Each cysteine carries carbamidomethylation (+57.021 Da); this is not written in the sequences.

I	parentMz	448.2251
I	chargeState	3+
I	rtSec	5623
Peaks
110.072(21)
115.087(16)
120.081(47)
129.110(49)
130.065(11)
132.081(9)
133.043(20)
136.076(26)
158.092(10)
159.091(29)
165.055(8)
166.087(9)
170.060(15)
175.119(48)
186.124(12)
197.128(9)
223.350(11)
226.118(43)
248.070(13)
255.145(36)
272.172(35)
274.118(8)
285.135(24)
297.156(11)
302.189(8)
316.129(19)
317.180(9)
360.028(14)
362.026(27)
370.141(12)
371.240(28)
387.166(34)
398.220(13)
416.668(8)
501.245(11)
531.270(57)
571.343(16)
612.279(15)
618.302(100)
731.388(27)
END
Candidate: WEAPQISCVPR (confidence 99%)
PTMs: only the fixed ones
Chemical formula: C59H91N17O17S
Calculated monoisotopic mass: 1341.6500 Da
Mass error: +2.6 ppm
Bond coverage: 8 of 10
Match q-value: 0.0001
Taxon: Homo sapiens
Precursor neutral mass: 1341.653 Da
Ions assigned: {"C(cam) immonium": 133.043, "y1-NH3+": 158.092, "W immonium": 159.091, "y1+": 175.119, "y3++": 186.124, "internal VP": 197.128, "internal PQ": 226.118, "internal SC": 248.070, "y2-NH3+": 255.145, "y2+": 272.172, "internal APQ": 297.156, "b2+": 316.129, "y3+": 371.240, "b3+": 387.166, "y4+": 531.270, "b5+": 612.279, "y5+": 618.302, "y6+": 731.388}

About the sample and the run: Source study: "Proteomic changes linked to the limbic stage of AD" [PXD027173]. Sample species: Homo sapiens. Proteolysis was carried out with trypsin. These are HCD spectra acquired on Q Exactive HF.